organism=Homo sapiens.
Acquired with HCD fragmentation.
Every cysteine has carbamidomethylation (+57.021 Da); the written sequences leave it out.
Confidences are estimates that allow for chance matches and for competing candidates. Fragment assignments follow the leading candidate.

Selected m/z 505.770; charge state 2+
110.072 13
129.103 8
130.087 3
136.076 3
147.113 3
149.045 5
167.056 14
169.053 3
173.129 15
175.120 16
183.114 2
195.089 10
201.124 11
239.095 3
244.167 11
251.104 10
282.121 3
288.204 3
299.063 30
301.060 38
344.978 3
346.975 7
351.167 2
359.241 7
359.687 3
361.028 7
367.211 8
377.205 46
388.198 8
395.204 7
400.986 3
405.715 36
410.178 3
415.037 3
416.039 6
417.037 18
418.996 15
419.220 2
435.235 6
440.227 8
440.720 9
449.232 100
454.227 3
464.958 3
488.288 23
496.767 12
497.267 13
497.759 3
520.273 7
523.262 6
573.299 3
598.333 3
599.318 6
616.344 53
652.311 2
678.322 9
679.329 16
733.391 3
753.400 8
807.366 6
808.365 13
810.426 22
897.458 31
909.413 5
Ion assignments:
  175.120 y1
  288.204 y2
  359.241 y3
  488.288 y4
  616.344 y5
  753.400 y6
  377.205 y6++
  810.426 y7
  405.715 y7++
  897.458 y8
  449.232 y8++
  201.124 b2
  395.204 b4
  523.262 b5
  652.311 b6
  598.333 y5-H2O
  599.318 y5-NH3
  440.227 y8-H2O++
  440.720 y8-NH3++
  183.114 b2-H2O
  173.129 a2
  367.211 a4
  496.767 p-H2O++
  497.267 p-NH3++
  195.089 internal GH
  282.121 internal SGH
  410.178 internal SGHQ
  110.072 immonium H
Rank 1: ISGHQEALR, fairly confident
Calculated mass: 1009.5305 Da; Share of listed intensity explained: 63%; Cleavages seen: 8 of 8; From protein: Malonyl-CoA-acyl carrier protein transacylase, mitochondrial (MCAT, Q8IVS2); Residues: 238-246; Precursor neutral mass: 1009.525 Da